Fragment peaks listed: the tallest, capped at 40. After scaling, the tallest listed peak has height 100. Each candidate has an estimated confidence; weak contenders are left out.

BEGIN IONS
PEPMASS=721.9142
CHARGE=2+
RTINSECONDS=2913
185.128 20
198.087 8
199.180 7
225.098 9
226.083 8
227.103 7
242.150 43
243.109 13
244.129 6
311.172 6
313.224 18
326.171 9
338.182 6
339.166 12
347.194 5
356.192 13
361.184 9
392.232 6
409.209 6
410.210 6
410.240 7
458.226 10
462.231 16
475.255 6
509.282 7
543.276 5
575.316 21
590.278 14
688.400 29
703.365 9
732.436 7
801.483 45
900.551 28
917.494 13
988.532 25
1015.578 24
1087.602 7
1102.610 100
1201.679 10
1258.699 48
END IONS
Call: ALGVSDVLLLTGER
Posterior probability: 99%
Other contenders: n/a
PTMs: none
Calculated monoisotopic mass: 1441.8140 Da
Backbone bonds with an ion: 10 of 13
Source protein: ThiH protein (thiH, Q8KEJ2)
Protein's organism: Chlorobaculum tepidum
Fragment annotation: 185.128 -> b2+, 242.150 -> b3+, 244.129 -> int GVS, 361.184 -> y3+, 410.240 -> b5-H2O+, 462.231 -> y4+, 543.276 -> b6+, 575.316 -> y5+, 688.400 -> y6+, 801.483 -> y7+, 900.551 -> y8+, 1015.578 -> y9+, 1102.610 -> y10+, 1201.679 -> y11+, 1258.699 -> y12+

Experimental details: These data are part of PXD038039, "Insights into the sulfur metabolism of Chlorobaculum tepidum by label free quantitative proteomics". Organism(s): Chlorobaculum tepidum TLS. The sample: material: extracellular sulfur globules; time: 40 hours post incubation. Proteins were digested with trypsin. Fragmentation was carried out by HCD.